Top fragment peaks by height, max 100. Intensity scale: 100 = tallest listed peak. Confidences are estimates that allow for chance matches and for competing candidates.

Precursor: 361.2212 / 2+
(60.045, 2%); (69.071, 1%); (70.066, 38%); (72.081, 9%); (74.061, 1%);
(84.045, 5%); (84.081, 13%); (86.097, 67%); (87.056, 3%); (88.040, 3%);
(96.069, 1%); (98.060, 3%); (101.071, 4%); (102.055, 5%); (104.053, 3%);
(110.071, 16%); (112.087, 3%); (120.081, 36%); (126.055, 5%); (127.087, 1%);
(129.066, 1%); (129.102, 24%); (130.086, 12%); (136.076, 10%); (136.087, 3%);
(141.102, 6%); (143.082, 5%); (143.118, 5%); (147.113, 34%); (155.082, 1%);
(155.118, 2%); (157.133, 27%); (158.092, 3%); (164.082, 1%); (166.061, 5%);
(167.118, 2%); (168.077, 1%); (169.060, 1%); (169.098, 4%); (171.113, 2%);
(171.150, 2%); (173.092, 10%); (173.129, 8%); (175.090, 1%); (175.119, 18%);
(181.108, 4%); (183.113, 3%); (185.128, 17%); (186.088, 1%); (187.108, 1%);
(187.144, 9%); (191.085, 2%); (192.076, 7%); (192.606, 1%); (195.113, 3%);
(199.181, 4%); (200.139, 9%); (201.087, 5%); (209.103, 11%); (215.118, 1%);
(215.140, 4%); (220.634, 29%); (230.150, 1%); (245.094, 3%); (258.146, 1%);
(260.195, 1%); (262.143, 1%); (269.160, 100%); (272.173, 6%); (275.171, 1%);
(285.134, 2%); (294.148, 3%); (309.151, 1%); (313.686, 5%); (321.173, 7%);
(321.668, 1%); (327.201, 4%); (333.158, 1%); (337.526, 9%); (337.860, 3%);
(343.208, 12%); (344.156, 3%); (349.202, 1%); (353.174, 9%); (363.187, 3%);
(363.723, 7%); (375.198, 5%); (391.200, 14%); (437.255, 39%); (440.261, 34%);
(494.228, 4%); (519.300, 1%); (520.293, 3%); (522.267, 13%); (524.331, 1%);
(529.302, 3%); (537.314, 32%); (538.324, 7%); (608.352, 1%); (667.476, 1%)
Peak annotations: y1 at 175.119 | y3 at 343.208 | y4 at 440.261 | y4^2 at 220.634 | y5 at 537.314 | y5^2 at 269.160 | y6 at 608.352 | b2 at 185.128 | y1-NH3 at 158.092 | b2-H2O at 167.118 | a2 at 157.133 | internal AP-CO at 141.102 | internal AP at 169.098 | internal PP at 195.113 | immonium P at 70.066 | immonium L/I at 86.097 | immonium R-NH3 at 112.087
Plausible peptides:
* IAPPPAR, 98%
Mods: none
Elemental formula: C33H56N10O8
Precursor error: -0.6 ppm
Share of listed intensity explained: 45%
Bonds covered: 5 of 6
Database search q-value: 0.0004
Protein: NECAP PHear domain-containing protein (A0A7M7QHG1)
Species: Nasonia vitripennis

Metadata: Sample source (organism): Nasonia vitripennis. The proteins were cleaved with trypsin. The instrument was Q Exactive HF.